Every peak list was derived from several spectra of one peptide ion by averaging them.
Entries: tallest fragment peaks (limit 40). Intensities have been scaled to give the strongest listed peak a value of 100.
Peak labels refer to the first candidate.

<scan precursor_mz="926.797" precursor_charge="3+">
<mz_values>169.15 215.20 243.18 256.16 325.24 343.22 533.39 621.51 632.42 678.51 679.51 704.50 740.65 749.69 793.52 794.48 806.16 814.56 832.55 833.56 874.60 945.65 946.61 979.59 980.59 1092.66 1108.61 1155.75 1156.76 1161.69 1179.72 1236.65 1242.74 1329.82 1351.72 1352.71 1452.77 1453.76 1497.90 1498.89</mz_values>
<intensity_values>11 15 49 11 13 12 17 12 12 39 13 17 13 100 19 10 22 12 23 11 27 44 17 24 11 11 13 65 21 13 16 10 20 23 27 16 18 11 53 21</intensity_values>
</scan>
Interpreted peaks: 621.51 y5; 678.51 y6; 793.52 y7; 979.59 y8; 1108.61 y9; 1236.65 y11; 1351.72 y12; 1452.77 y13; 325.24 b3; 533.39 b5; 632.42 b6; 832.55 b8; 945.65 b9; 1092.66 b10; 243.18 y2-NH3; 814.56 b8-H2O; 169.15 a2; 1161.69 b11-H2O or y10-H2O; 1179.72 b11 or y10; 679.51 y6 13C; 794.48 y7 13C; 833.56 b8 13C; 946.61 b9 13C; 980.59 y8 13C; 1352.71 y12 13C; 1453.76 y13 13C
Proposed peptide: VPQHAVSLIFSFTN(+0.98)GAEWDGPYTLK
Probability correct: 99%
Modified residues: deamidation on N14; Molecular formula: C130H188N30O38; Monoisotopic mass: 2777.3701 Da; Matched intensity: 53%

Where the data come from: The sample is from Zea mays. MS2 fragmentation method: HCD. Expect fragment mass errors of up to 0.5 m/z.